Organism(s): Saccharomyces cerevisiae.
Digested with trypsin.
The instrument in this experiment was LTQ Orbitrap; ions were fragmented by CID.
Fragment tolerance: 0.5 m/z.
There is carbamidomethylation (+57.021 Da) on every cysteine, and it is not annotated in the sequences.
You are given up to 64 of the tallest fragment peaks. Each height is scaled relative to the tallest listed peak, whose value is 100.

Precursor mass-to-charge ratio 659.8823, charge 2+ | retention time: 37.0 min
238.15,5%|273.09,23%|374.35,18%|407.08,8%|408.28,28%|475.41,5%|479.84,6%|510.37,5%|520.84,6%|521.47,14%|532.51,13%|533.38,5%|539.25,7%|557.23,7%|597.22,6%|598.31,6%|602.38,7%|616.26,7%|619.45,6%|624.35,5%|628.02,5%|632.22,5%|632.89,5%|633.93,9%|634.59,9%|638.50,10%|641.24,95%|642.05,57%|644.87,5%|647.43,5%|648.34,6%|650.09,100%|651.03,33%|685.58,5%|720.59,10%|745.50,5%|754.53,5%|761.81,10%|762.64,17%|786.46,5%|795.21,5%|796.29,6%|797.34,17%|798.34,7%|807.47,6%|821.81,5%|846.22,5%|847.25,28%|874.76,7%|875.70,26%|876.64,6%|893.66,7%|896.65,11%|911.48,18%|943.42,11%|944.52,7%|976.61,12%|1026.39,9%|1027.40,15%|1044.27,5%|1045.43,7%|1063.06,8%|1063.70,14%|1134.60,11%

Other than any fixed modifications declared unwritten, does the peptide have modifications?
Yes, this peptide has a SILAC label on K13.

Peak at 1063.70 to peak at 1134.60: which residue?
The step is 70.90; alanine (A) has residue mass 71.04 and matches it.

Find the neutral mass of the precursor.
The calculation (m/z − 1.00728) × 2 returns 1317.750 Da.

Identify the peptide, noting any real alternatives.
SPASTIQILGAEK[+4.0251], 99%

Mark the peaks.
408.28 [y4], 521.47 [y5], 634.59 [y6], 762.64 [y7], 875.70 [y8], 976.61 [y9], 1063.70 [y10], 532.51 [y10(2+)], 1134.60 [y11], 557.23 [b6], 685.58 [b7], 911.48 [b9], 745.50 [y7-NH3], 238.15 [b3-H2O], 539.25 [b6-H2O], 893.66 [b9-H2O], 876.64 [y8 isotope]

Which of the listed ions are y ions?
y4, y5, y6, y7, y8, y9, y10 and y11.

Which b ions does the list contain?
b6, b7 and b9.